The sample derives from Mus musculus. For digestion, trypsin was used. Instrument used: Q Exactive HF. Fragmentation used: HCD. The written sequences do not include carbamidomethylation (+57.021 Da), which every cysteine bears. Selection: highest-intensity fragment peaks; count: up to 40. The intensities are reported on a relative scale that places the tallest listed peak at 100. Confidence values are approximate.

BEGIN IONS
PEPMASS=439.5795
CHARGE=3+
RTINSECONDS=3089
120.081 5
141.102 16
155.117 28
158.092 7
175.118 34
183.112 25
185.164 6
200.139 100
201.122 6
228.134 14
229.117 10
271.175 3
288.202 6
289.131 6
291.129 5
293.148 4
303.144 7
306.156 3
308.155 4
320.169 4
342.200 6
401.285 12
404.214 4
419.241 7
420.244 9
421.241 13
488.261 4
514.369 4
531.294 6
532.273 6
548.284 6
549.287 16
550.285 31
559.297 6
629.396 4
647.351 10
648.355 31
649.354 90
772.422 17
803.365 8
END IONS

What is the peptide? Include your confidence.
YRPAAEDILLR
Match probability: 0.99

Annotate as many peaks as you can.
175.118 → y1
401.285 → y3
803.365 → b7
158.092 → y1-17
303.144 → b2-17
559.297 → b5
288.202 → y2
514.369 → y4
320.169 → b2
629.396 → y5
488.261 → b4
271.175 → y2-17

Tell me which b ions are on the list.
b2, b4, b5 and b7.

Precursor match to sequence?
The m/z should be 439.5822 in theory, so the error is -6.2 ppm.

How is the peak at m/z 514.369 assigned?
That peak, m/z 514.369, is y4: the last 4 residues (ILLR), charge 1+.

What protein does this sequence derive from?
Dynein regulatory complex protein 8 (Efcab2, Q9CQ46), residues 91 to 101.